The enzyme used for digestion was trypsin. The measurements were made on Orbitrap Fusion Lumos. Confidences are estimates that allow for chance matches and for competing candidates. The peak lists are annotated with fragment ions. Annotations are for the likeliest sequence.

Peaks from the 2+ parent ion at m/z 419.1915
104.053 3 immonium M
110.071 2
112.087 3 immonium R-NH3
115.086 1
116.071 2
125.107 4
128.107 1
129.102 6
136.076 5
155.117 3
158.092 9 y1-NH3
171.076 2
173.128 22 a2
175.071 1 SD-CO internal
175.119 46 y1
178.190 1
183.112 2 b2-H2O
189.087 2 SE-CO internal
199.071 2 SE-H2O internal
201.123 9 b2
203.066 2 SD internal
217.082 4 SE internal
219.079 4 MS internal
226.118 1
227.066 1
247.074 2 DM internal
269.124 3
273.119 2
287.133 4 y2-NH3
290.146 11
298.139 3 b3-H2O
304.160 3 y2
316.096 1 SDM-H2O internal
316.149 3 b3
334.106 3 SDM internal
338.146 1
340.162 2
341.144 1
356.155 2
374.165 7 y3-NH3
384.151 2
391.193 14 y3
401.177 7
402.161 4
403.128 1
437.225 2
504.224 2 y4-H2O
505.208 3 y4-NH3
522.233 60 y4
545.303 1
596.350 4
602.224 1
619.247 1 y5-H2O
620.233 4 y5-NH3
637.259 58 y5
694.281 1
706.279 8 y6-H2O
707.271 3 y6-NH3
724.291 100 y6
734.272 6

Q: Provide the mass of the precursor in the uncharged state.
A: 836.368 Da. Working: subtract the proton mass 1.00728 from the m/z, then multiply by 2.

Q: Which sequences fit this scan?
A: LSDMSER
Estimated confidence: 99%
Other possibilities: nothing close

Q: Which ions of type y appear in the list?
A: y1, y2, y3, y4, y5 and y6.